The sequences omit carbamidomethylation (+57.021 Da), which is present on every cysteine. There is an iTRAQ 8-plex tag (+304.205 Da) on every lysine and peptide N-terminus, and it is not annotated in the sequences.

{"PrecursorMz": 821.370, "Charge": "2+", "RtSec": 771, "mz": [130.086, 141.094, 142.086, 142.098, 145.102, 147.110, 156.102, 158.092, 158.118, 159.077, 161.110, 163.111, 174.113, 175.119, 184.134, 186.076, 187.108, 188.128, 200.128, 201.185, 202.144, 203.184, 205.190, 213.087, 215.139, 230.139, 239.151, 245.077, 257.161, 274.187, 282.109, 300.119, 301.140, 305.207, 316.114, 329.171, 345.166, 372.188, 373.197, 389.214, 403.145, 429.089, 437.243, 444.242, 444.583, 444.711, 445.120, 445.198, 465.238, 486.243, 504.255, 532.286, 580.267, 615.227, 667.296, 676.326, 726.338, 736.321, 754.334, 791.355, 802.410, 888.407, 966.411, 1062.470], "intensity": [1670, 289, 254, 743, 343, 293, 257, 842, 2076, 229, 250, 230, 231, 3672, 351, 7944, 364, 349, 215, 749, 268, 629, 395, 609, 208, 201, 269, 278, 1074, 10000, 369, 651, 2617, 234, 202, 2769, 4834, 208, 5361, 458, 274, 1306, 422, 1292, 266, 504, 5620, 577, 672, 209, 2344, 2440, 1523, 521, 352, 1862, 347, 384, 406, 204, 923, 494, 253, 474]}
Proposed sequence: CDSSPDSAEDVR (99%)
Mods: only the fixed ones
Formula: C57[13C]7H104N19[15N]O28S
Calculated monoisotopic mass: 1640.7255 Da
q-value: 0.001
Source protein: Alpha-2-HS-glycoprotein (AHSG, P12763)
Residues: 132-143
Order not shown by the fragments: C1-D2, S7-E9
Matched peaks: y2 274.187, y1 175.119, y6 676.326, b2 580.267, y2-NH3 257.161, y1-NH3 158.092, SPD internal 300.119, PDSAED internal 615.227, y8²⁺ 444.711, y8 888.407, y10 1062.470, y3 389.214, b4 754.334, b4-H2O 736.321, SPD-H2O internal 282.109, b3 667.296, a4 726.338, DSAE internal 403.145, b6 966.411, y3-NH3 372.188, y7 791.355, AED internal 316.114

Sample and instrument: The specimen is from Rattus rattus. Recorded for this sample: material: INS-1E insulinoma cells; strain: INS-1E. Protease for the digest: trypsin. Instrument: LTQ Orbitrap Velos (fragmentation by HCD).